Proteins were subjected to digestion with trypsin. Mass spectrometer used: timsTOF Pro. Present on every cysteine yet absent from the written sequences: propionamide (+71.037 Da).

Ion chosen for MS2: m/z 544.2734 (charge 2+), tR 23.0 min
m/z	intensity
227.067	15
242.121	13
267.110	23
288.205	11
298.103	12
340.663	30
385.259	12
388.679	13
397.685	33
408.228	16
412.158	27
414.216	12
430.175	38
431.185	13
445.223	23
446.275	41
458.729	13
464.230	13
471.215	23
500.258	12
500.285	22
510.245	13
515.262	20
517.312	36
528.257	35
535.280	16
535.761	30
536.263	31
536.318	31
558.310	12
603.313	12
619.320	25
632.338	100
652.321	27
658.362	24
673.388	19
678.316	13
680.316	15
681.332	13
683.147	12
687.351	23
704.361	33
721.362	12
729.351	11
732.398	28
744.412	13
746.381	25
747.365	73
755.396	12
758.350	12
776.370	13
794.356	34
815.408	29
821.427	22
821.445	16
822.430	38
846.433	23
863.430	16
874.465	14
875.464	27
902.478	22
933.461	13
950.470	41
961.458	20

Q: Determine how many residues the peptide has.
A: Its length is 8 residues.

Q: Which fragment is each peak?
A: y3 408.228; y5 658.362; y6 821.427; y7 950.470; b2 267.110; b3 430.175; b5 680.316; b5 2+ 340.663; b6 794.356; b6 2+ 397.685; b7 2+ 471.215; y4-NH3 528.257; y7-NH3 933.461; b3-H2O 412.158; b6-H2O 2+ 388.679; a5 652.321; p-NH3 2+ 535.761; int. YIH 414.216; p-NH3 2+ M+1 536.263

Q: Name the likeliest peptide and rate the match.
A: HEYIHNFK [0.98]

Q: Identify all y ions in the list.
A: y3, y5, y6 and y7.

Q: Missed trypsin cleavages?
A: No missed cleavages.

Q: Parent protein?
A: Microtubule-associated protein RP/EB family member 2 (MAPRE2, Q15555), residues 112 to 119 (other genes whose proteins hold it: 1).